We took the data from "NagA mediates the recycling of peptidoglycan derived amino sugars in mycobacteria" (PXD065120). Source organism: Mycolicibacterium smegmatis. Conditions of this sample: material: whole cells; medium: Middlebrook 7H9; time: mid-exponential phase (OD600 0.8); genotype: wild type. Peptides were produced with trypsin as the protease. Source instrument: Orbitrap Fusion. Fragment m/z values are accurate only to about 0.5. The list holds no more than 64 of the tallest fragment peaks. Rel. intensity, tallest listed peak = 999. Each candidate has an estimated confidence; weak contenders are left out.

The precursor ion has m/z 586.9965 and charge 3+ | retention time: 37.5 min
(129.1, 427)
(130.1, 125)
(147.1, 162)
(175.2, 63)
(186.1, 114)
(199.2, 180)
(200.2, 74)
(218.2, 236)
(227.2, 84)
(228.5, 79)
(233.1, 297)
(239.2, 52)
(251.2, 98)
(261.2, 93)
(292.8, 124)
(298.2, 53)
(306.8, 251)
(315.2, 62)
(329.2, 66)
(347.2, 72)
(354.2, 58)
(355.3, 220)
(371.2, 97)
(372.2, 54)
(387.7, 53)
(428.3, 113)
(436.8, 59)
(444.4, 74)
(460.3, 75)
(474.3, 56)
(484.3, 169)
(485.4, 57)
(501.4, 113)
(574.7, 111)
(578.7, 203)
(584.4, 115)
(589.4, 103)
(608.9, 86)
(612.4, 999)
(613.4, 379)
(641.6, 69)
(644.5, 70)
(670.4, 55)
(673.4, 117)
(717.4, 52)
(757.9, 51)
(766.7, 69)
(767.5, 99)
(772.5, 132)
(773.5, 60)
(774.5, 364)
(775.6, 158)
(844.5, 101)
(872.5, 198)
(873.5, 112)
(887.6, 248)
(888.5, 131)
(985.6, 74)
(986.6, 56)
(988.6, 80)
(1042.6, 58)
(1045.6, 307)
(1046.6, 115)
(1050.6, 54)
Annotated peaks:
y1 147.1
b3^2 186.1
y2 218.2
b2-NH3 239.2
b5^2 306.8
y3-H2O 329.2
y3 347.2
b3-NH3 354.2
b6^2 355.3
b3 371.2
y7^2 387.7
b7^2 436.8
y8^2 444.4
y4 460.3
b4 or b8-H2O^2 484.3
y10^2 574.7
a5 584.4
y5 589.4
b5 612.4
b5 M+1 613.4
y6 717.4
y7 774.5
y7 M+1 775.6
b7 872.5
b7 M+1 873.5
y8 887.6
y8 M+1 888.5
b8 985.6
b8 M+1 986.6
b9 1042.6
y9 1050.6
Peptide: VRDLQPYIGKEIEAK [99%]
Molecular formula: C79H131N21O24 | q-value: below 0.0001 | Source protein: Small ribosomal subunit protein bS1 (rpsA, A0QYY6) | Position in protein: 158-172 | Stretches of unproven order: V1-D3, L4-Q5